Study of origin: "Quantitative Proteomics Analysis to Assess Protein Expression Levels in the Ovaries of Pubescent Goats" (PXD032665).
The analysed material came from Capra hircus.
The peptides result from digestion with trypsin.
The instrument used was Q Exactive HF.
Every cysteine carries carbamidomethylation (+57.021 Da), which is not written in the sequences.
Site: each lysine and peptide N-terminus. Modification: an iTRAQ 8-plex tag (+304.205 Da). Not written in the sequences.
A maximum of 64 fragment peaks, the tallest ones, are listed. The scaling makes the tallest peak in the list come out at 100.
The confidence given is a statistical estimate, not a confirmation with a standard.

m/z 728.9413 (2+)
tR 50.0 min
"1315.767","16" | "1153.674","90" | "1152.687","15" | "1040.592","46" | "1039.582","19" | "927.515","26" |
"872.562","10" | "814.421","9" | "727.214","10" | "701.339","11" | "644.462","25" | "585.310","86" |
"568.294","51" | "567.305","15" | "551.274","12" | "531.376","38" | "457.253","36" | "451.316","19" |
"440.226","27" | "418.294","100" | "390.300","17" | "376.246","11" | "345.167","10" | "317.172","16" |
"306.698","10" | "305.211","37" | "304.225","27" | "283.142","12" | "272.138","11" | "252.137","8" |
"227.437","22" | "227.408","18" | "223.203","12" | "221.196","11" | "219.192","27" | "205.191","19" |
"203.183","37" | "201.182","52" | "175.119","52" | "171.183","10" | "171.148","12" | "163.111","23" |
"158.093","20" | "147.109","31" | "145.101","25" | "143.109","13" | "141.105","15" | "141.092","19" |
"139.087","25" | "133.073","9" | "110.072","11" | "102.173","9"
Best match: LLLLDQPANR (0.99)
Modifications: only the fixed ones
Calculated mass: 1455.8716 Da
Precursor error: -2.4 ppm
Intensity explained: 41%
Backbone bonds with an ion: 6 of 9
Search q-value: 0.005
Source protein: Plexin A1 (LOC102177760, A0A452G1J5)
Residues: 116-125
Measured neutral mass: 1455.868 Da
Order not shown by the fragments: L4-D5, P7-N9
Peak assignments:
"1315.767","16" = ? | "1153.674","90" = ? | "1152.687","15" = ? | "1040.592","46" = ? | "1039.582","19" = y(9) | "927.515","26" = ? |
"872.562","10" = b(5) | "814.421","9" = ? | "727.214","10" = ? | "701.339","11" = ? | "644.462","25" = b(3) | "585.310","86" = y(5) |
"568.294","51" = y(5)-17 | "567.305","15" = ? | "551.274","12" = ? | "531.376","38" = b(2) | "457.253","36" = y(4) | "451.316","19" = ? |
"440.226","27" = y(4)-17 | "418.294","100" = b(1) | "390.300","17" = a(1) | "376.246","11" = ? | "345.167","10" = ? | "317.172","16" = ? |
"306.698","10" = ? | "305.211","37" = intact tag | "304.225","27" = ? | "283.142","12" = ? | "272.138","11" = y(2)-17 | "252.137","8" = ? |
"227.437","22" = ? | "227.408","18" = ? | "223.203","12" = ? | "221.196","11" = ? | "219.192","27" = ? | "205.191","19" = ? |
"203.183","37" = ? | "201.182","52" = ? | "175.119","52" = y(1) | "171.183","10" = ? | "171.148","12" = ? | "163.111","23" = ? |
"158.093","20" = y(1)-17 | "147.109","31" = ? | "145.101","25" = ? | "143.109","13" = ? | "141.105","15" = ? | "141.092","19" = ? |
"139.087","25" = ? | "133.073","9" = ? | "110.072","11" = ? | "102.173","9" = ?